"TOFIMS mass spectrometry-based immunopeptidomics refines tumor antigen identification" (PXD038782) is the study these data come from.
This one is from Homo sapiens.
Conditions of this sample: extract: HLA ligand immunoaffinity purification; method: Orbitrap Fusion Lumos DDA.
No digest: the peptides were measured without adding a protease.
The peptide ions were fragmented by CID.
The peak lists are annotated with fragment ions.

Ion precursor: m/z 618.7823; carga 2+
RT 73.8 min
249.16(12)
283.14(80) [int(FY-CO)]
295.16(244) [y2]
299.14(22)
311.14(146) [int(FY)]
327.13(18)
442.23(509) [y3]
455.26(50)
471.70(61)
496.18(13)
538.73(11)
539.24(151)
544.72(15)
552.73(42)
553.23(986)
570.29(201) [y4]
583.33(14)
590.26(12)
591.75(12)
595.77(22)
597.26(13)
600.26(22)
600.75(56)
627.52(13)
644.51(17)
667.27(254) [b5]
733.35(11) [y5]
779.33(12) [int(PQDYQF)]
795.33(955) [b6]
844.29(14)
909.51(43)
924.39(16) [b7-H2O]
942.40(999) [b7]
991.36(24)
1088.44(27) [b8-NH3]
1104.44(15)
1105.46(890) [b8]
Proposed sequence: YPQDYQFYI, firm, 98%
Modified residues: none
Chemical formula: C61H77N11O17
Theoretical neutral mass: 1235.5499 Da
Precursor mass error: +0.1 ppm
Bond coverage: 5 of 8
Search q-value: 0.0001
From protein: Translocon-associated protein subunit alpha (SSR1, P43307)
Order taken from the database: Y1-D4